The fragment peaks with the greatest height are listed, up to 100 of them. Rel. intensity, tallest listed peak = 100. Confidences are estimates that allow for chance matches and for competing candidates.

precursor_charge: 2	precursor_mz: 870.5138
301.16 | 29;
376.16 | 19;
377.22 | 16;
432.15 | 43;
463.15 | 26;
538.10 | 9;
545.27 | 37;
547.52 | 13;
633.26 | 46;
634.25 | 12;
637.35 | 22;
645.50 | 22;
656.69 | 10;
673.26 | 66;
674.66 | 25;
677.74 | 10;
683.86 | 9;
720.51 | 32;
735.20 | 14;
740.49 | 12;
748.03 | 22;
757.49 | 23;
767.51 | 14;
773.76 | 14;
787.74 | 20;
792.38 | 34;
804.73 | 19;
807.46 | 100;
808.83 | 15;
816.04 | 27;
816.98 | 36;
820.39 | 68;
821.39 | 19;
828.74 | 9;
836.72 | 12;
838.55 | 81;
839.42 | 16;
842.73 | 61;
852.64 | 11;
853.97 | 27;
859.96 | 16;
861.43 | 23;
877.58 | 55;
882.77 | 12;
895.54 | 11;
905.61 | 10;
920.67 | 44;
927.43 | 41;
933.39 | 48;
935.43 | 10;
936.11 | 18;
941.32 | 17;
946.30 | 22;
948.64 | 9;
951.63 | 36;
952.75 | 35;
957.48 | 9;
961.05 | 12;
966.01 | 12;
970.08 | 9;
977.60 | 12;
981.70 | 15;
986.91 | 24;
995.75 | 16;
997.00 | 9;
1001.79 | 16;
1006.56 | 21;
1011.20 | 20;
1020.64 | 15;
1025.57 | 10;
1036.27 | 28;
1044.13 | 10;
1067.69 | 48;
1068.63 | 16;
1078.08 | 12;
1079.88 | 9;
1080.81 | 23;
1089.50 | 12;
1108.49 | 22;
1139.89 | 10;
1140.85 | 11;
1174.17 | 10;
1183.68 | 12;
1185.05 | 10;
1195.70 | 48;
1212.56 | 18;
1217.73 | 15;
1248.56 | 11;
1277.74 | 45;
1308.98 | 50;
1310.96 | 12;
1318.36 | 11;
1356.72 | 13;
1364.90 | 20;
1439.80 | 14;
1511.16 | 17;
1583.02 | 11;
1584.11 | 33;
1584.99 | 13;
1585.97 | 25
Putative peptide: [+229.1629]-AMLQFISSGLSK[+229.1629], near certain, 99%
Calculated monoisotopic mass: 1739.0057 Da
Intensity explained: 38%
Bonds covered: 10 of 11
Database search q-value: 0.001
From protein: Aconitate hydratase, mitochondrial (ACO2, Q99798)
Organism: Homo sapiens
Cleavage: one end was not made by the enzyme
Marked peaks:
- 301.16: b1
- 376.16: y1
- 432.15: b2
- 463.15: y2
- 545.27: b3
- 633.26: y4
- 634.25: y4 iso1
- 673.26: b4
- 720.51: y5
- 807.46: y6
- 820.39: b5
- 821.39: b5 iso1
- 861.43: p-H2O++
- 920.67: y7
- 933.39: b6
- 1020.64: b7
- 1067.69: y8
- 1068.63: y8 iso1
- 1089.50: b8-H2O
- 1195.70: y9
- 1277.74: b10
- 1308.98: y10
- 1364.90: b11
- 1439.80: y11

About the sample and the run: The origin of the sample is Homo sapiens. Digest: trypsin. Mass spectrometer Orbitrap Fusion, fragmentation CID. Low-resolution MS/MS; allow 0.5 m/z on fragment masses.